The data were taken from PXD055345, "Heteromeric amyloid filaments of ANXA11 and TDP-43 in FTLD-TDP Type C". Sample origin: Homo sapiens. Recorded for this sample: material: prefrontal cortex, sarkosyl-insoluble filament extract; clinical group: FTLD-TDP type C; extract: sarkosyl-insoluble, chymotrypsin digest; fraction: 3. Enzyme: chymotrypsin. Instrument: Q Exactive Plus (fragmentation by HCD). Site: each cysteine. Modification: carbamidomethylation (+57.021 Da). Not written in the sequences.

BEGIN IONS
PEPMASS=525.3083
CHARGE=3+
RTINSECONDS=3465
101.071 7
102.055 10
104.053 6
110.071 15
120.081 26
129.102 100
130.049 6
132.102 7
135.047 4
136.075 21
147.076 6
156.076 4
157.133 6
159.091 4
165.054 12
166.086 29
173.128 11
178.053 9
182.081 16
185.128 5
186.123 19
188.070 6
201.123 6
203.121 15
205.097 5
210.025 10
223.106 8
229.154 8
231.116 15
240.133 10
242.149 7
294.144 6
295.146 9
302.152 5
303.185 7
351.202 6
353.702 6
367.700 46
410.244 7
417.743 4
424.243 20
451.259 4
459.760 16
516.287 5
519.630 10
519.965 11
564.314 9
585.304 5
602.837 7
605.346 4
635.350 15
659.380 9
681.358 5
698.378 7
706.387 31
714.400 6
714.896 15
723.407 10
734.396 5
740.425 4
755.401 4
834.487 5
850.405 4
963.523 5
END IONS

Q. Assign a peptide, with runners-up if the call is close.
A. KQLLQEKAAFREL
Confidence in the match: 0.99

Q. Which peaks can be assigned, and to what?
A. imm(Q) (101.07), imm(E) (102.06), b2-H2O^2 (120.08), y1 (132.10), b2-NH3 (240.13), y7^2 (417.74), precursor-NH3^3 (519.63), precursor-NH3^3 isotope (519.97), y4 (564.31), y10^2 (602.84), y5 (635.35), y11^2 (659.38), y6 (706.39), y12-H2O^2 (714.40), y12-NH3^2 (714.90), y12^2 (723.41), b6 (740.43), y7 (834.49), y8 (963.52)